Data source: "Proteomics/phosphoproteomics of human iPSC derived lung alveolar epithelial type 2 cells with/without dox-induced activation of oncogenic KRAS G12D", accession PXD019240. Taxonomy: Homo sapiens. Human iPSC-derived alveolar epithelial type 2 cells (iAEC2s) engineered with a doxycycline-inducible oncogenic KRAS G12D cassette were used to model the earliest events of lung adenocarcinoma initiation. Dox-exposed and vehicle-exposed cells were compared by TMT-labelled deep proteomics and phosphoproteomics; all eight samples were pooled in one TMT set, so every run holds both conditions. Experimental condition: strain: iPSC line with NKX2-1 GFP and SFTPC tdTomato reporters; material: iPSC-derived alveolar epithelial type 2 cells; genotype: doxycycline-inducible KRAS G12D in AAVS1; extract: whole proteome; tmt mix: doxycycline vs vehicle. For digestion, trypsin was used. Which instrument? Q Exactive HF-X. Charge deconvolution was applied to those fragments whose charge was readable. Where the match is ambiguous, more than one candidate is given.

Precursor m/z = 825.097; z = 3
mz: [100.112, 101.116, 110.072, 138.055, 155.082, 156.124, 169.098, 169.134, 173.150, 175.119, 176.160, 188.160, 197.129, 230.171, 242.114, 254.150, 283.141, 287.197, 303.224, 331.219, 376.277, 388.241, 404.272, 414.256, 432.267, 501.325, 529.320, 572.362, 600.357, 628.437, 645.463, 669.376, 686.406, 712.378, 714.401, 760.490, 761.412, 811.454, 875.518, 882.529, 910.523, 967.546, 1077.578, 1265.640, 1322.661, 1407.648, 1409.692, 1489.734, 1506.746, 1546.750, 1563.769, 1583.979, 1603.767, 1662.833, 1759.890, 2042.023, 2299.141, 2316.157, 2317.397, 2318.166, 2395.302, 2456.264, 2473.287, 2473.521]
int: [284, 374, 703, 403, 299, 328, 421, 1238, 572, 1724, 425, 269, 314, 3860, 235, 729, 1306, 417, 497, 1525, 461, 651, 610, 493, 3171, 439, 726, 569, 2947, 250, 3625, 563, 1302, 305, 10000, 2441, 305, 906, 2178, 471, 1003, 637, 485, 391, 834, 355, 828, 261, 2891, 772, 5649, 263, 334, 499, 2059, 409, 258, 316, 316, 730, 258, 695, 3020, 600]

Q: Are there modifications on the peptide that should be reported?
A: Yes, it is modified: a TMT 6/10/11-plex tag on the N-terminus and a TMT 6/10/11-plex tag on K18.

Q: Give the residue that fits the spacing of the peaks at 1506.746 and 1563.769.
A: Between the peaks lies a gap of 57.023, matching glycine (G), for which the residue mass is 57.021.

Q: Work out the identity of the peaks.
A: 175.12 = y1; 645.46 = y3; 760.49 = y4; 875.52 = y5; 1077.58 = y7; 1265.64 = y9; 1322.66 = y10; 1409.69 = y11; 1506.75 = y12; 1563.77 = y13; 1662.83 = y14; 1759.89 = y15; 2042.02 = y18; 331.22 = b1; 432.27 = b2; 529.32 = b3; 600.36 = b4; 714.40 = b5; 811.45 = b6; 910.52 = b7; 967.55 = b8; 628.44 = y3-NH3; 1546.75 = y13-NH3; 414.26 = b2-H2O; 303.22 = a1; 404.27 = a2; 501.33 = a3; 572.36 = a4; 686.41 = a5; 882.53 = a7; 2473.29 = precursor; 155.08 = GP internal; 169.10 = PA internal; 169.13 = PV-CO internal; 197.13 = PV internal; 242.11 = GPS internal; 254.15 = PVG internal; 283.14 = PAN internal; 230.17 = cleaved tag

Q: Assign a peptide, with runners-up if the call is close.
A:
- [+229.1629]-TTPANPVGPSGGMSDDDK[+229.1629]IR, secure, 99%

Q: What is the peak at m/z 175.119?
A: The peak at m/z 175.119 is assigned to y1, which represents the last residue (R), charge 1+.

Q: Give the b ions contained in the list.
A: b1, b2, b3, b4, b5, b6, b7 and b8.

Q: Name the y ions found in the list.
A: y1, y3, y4, y5, y7, y9, y10, y11, y12, y13, y14, y15 and y18.